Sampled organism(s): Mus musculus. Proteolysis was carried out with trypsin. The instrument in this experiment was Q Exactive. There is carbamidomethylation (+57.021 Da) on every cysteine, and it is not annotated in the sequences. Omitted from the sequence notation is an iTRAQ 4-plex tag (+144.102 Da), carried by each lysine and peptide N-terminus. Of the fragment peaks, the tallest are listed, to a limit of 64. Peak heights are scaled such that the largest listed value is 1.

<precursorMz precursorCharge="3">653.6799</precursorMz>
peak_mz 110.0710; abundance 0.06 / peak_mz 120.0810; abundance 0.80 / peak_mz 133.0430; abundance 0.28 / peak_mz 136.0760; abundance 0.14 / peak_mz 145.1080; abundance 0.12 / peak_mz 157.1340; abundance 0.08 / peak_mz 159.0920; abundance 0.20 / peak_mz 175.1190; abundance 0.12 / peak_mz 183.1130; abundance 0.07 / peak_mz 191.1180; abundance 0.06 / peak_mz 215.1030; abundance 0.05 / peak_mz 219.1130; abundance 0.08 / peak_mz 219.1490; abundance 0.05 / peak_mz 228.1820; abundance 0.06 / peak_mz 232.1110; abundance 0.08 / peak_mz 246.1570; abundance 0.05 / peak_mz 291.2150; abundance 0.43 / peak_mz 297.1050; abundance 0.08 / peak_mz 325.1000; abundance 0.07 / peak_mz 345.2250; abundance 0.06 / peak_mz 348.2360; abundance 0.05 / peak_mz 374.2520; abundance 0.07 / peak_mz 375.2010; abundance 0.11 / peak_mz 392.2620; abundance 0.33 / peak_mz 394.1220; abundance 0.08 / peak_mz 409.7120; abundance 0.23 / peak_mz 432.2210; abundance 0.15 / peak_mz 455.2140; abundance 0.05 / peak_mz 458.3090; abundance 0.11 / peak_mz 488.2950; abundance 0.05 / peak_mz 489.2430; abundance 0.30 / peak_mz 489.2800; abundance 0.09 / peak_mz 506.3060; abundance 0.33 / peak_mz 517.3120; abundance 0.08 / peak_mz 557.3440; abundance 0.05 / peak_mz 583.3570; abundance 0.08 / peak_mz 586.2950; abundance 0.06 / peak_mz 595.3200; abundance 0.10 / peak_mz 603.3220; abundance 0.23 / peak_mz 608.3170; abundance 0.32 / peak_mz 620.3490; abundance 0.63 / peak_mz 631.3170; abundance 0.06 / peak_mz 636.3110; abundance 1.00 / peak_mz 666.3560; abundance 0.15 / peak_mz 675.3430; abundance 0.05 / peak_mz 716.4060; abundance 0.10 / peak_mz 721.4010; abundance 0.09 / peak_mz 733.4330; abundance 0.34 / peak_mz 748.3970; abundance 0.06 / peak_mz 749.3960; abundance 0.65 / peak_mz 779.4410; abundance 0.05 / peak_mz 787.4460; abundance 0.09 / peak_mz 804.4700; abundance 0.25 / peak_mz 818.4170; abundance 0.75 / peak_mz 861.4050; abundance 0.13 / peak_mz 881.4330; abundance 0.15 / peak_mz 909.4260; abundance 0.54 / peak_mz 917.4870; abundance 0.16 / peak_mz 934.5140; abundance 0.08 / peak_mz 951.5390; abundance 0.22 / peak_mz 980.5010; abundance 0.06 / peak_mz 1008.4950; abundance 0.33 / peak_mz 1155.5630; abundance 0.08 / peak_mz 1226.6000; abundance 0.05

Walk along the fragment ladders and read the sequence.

The 3+ precursor at m/z 653.6799 corresponds to a neutral mass of 1958.018 Da.

y ions: C-terminus first, starting mass water plus a proton (19.018):
y1 291.2150: +272.1972 = K(+144.10)
y2 392.2620: +101.0470 = T
y3 506.3060: +114.0440 = N
y4 620.3490: +114.0430 = N
y5 733.4330: +113.0840 = L/I
y6 804.4700: +71.0370 = A
y7 951.5390: +147.0690 = F
The whole peptide (MH+) lies 1007.49 above the last y ion, matching a gap that this step does not resolve

b series (read from the N-terminus; start 1.007, a proton):
b1 246.1570: +245.1497 = T with the terminal +144.10
b? 432.2210: +186.0640 = possibly W, or A + D, or E + G (order not shown)
b? 489.2430: +57.0220 = G
b? 636.3110: +147.0680 = F
b? 749.3960: +113.0850 = L/I
b? 909.4260: +160.0300 = C(+57.02)
b? 1008.4950: +99.0690 = V
b? 1155.5630: +147.0680 = F
b? 1226.6000: +71.0370 = A

Sequence with mass gaps: T(186.0640 Da)GFLCVFALNNTK. Leu and Ile weigh the same, so both are written L.

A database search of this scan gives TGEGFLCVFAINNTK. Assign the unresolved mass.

The gap of 186.0640 is GE, calculated 186.064.
The peptide's calculated mass is 1958.018 Da.

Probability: 0.99
What each peak is: y1 = 291.22; y2 = 392.26; y3 = 506.31; y4 = 620.35; y5 = 733.43; y6 = 804.47; y7 = 951.54; b1 = 246.16; b3 = 432.22; b4 = 489.24; b5 = 636.31; b6 = 749.40; b7 = 909.43; b8 = 1008.50; b9 = 1155.56; b10 = 1226.60; y2-H2O = 374.25; y3-H2O = 488.30; y3-NH3 = 489.28; y4-NH3 = 603.32; y5-NH3 = 716.41; y6-NH3 = 787.45; y7-NH3 = 934.51; a5 = 608.32; a6 = 721.40; a7 = 881.43; a8 = 980.50; internal FA-CO = 191.12; internal FA = 219.11; imm(F) = 120.08; imm(C(cam)) = 133.04; tag ion = 145.11